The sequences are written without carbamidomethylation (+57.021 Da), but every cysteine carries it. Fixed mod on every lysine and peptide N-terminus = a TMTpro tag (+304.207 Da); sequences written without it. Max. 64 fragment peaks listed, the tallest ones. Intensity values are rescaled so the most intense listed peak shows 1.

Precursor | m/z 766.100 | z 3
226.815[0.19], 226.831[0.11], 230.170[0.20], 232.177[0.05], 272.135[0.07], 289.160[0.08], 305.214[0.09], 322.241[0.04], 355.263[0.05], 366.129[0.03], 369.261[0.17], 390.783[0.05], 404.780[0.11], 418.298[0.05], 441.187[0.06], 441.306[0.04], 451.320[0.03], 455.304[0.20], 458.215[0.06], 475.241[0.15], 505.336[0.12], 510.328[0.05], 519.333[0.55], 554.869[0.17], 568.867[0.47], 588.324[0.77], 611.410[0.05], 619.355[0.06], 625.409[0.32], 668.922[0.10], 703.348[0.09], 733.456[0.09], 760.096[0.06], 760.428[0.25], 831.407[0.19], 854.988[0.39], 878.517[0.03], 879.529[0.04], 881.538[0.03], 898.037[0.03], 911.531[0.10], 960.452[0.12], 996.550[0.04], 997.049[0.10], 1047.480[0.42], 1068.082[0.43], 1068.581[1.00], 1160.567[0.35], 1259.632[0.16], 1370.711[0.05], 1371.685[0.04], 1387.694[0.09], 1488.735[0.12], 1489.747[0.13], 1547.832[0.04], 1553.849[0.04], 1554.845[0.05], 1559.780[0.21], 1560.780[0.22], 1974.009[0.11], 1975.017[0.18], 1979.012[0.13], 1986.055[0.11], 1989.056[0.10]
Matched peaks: y(2) +NR (289.160) | y(3) +W (475.241) | y(4) +I (588.324) | y(5) +D (703.348) | y(6) +Q (831.407) | y(7) +E (960.452) | y(8) +S (1047.480) | y(9) +L (1160.567) | y(10) +V (1259.632) | y(11) +Q (1387.694) | y(12) +T (1488.735) | y(13) +A (1559.780) | b(1)^2 +K (369.261) | b(2)^2 +A (404.780) | b(3)^2 +T (455.304) | b(4)^2 +Q (519.333) | b(5)^2 +V (568.867) | b(6)^2 +L (625.409) | b(7)^2 +S (668.922) | b(10)^2 +EQD (854.988) | b(11)^2 +I (911.531) | y(2)-NH3 (272.135) | y(3)-NH3 (458.215) | b(4)-H2O^2 (510.328) | precursor-H2O^3 (760.096) | precursor-NH3^3 (760.428) | whole tag (305.214) | y(12) isotope (1489.747) | y(13) isotope (1560.780)
Leading candidate: KATQVLSEQDIWNR
Assignment confidence: confident, 99%
Alternative assignments: nothing close
Modifications: only the fixed ones
Calculated monoisotopic mass: 2295.2832 Da
Matched intensity: 60%
From protein: Uncharacterized protein (Bd0937, Q6MPC1)
Position in protein: 197-210
Organism: Bdellovibrio bacteriovorus
Neutral mass: 2295.278 Da
Order not shown by the fragments: N13-R14

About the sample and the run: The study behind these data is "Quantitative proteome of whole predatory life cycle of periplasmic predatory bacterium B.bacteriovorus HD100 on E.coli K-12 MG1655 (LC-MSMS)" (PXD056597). This sample is of Bdellovibrio bacteriovorus HD100 origin. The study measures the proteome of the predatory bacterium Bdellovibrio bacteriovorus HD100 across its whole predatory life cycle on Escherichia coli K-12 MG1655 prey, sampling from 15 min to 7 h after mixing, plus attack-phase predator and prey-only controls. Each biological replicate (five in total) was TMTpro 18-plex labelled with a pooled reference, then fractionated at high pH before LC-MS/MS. Recorded for this sample: strain: HD100 and K-12 MG1655; material: cell pellet; genotype: wild type; medium: Ca/HEPES buffer. The proteins underwent trypsin digestion. The instrument used was Orbitrap Fusion Lumos.